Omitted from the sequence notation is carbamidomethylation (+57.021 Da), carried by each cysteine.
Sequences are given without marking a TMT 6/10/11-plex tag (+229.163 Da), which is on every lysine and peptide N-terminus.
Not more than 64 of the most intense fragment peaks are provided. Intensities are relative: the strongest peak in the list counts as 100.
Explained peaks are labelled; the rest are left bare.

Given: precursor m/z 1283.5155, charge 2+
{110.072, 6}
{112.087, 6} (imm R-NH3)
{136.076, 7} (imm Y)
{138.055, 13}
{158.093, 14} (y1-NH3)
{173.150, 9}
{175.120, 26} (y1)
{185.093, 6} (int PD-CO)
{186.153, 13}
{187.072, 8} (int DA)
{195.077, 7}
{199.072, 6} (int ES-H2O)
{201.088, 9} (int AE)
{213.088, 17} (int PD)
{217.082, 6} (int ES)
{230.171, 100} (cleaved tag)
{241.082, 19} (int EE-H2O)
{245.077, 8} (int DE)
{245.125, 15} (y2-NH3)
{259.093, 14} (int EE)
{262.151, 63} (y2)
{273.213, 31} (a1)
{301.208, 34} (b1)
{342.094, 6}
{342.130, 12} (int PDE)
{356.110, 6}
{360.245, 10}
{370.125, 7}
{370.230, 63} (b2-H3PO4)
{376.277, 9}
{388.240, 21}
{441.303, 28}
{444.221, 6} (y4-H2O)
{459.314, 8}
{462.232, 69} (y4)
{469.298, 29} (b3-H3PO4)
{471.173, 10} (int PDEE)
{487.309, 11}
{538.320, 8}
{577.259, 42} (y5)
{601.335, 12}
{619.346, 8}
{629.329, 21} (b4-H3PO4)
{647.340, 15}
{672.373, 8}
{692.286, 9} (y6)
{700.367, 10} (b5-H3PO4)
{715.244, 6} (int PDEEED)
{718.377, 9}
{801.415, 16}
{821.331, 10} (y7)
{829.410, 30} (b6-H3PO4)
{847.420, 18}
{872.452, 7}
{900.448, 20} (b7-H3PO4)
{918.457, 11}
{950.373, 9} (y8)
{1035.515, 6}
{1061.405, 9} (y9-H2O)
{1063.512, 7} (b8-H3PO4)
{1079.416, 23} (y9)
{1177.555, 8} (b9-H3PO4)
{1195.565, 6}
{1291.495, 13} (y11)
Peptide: AS(+79.97)VCAEAYNPDEEEDDAESR [good, 90%] or ASVCAEAY(+79.97)NPDEEEDDAESR [speculative, 10%]
Explained intensity: 74% | Protein: cAMP-dependent protein kinase type II-beta regulatory subunit (Prkar2b, P31324) | Position in protein: 111-130 | Taxon: Mus musculus | Measured neutral mass: 2565.016 Da | Order not shown by the fragments: S2-N9, P10-D11, A17-E18

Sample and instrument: This sample is of Mus musculus origin. Conditions of this sample: strain: C57BL/6J; material: pancreatic islets.